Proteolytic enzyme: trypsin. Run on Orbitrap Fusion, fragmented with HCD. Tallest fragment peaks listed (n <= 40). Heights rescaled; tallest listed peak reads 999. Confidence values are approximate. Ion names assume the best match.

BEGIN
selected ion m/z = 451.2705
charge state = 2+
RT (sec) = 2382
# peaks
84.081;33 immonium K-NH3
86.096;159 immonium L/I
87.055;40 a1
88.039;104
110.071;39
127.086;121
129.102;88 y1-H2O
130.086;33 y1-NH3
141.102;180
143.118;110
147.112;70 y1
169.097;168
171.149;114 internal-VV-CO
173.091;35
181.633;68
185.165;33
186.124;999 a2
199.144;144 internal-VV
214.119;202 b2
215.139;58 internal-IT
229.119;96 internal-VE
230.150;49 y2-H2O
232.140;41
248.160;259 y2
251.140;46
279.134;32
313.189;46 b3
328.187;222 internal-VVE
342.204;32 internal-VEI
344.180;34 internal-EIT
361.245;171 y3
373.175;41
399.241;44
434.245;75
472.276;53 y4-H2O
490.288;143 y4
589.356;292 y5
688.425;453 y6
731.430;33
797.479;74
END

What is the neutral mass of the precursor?
First m/z − 1.00728, then × 2: 900.526 Da.

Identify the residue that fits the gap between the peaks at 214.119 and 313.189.
The gap is 99.070, which matches valine (V), residue mass 99.068.

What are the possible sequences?
NVVVEITK (high)

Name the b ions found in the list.
b2 and b3.

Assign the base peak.
m/z 186.124 is due to a2, that is, the first 2 residues (NV), charge 1+, minus CO.

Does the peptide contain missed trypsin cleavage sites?
None were missed.